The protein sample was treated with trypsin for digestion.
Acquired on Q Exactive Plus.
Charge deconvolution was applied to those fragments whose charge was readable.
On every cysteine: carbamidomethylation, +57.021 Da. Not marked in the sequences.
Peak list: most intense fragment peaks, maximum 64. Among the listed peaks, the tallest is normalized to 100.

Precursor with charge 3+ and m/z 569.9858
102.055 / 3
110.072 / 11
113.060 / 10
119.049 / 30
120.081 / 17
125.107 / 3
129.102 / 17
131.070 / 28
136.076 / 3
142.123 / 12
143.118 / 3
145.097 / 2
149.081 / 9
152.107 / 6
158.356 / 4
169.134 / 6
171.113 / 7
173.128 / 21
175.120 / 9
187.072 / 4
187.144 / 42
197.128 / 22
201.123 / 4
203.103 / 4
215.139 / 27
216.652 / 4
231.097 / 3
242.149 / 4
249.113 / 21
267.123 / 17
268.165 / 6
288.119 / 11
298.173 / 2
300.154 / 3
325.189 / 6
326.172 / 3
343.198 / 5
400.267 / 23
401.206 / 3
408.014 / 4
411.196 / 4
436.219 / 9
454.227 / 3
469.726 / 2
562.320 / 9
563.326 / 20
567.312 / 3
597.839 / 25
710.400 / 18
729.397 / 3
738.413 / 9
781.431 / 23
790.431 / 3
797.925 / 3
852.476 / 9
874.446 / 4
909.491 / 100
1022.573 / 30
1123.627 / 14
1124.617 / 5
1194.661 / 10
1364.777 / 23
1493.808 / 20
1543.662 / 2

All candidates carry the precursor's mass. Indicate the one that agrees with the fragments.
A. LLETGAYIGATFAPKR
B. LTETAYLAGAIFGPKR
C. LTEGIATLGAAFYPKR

Answer: C
Count of matched b and y ions: 7 for A, 6 for B and 17 for C.

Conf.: near certain
Fragment matches:
- 102.055: imm E
- 120.081: imm F
- 136.076: imm Y
- 143.118: internal GI-CO
- 171.113: internal GI
- 175.120: y1
- 187.072: internal EG
- 187.144: a2
- 197.128: b2-H2O
- 203.103: internal TE-CO
- 215.139: b2
- 231.097: internal TE
- 242.149: internal GIA
- 288.119: internal TEG
- 300.154: internal EGI
- 326.172: b3-H2O
- 343.198: internal GIAT
- 400.267: y3
- 401.206: b4
- 562.320: y10++
- 563.326: y4
- 567.312: b6-H2O
- 597.839: y11++
- 710.400: y5
- 738.413: y14-H2O++
- 781.431: y6
- 797.925: y15++
- 852.476: y7
- 909.491: y8
- 1022.573: y9
- 1123.627: y10
- 1194.661: y11
- 1364.777: y13
- 1493.808: y14